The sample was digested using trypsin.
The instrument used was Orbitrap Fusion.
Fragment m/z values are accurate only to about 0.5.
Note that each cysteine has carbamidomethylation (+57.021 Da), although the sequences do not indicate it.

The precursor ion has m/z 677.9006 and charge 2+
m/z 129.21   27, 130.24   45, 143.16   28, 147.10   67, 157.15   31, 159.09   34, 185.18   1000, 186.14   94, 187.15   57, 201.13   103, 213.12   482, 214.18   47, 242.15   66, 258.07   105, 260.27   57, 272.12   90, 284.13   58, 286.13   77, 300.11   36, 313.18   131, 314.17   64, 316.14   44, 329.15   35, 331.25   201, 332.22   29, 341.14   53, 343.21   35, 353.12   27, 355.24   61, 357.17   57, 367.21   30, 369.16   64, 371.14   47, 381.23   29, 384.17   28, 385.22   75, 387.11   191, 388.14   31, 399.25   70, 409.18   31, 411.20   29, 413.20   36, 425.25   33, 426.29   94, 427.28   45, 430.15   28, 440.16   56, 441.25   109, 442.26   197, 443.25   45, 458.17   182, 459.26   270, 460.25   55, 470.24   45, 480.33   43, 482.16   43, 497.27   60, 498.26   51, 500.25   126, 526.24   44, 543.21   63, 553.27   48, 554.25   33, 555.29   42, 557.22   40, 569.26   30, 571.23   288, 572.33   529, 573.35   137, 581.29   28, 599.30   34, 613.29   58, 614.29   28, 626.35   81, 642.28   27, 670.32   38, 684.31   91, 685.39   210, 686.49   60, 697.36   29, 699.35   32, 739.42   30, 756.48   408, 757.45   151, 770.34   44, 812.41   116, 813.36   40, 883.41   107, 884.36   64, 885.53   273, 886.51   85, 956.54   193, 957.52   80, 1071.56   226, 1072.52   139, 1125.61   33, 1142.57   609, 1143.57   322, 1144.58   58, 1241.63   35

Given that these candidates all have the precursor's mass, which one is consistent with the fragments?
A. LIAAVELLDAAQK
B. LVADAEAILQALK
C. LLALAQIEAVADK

B: LVADAEAILQALK. A count of matched b and y ions gives 3 for A, 20 for B and 4 for C.

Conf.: 0.99
Ion assignments: 147.10 [y1], 185.18 [a2], 213.12 [b2], 242.15 [y2-H2O], 260.27 [y2], 284.13 [b3], 313.18 [y3-H2O], 331.25 [y3], 343.21 [y6 2+], 371.14 [a4], 381.23 [b4-H2O], 399.25 [b4], 441.25 [y4-H2O], 442.26 [a5 or y4-NH3], 459.26 [y4], 460.25 [y4 isotope], 470.24 [b5], 555.29 [y5-NH3], 571.23 [a6], 572.33 [y5], 573.35 [y5 isotope], 581.29 [b6-H2O], 599.30 [b6], 642.28 [a7], 670.32 [b7], 685.39 [y6], 686.49 [y6 isotope], 739.42 [y7-NH3], 756.48 [y7], 757.45 [y7 isotope], 885.53 [y8], 886.51 [y8 isotope], 956.54 [y9], 957.52 [y9 isotope], 1071.56 [y10], 1072.52 [y10 isotope], 1125.61 [y11-NH3], 1142.57 [y11], 1143.57 [y11 isotope], 1241.63 [y12]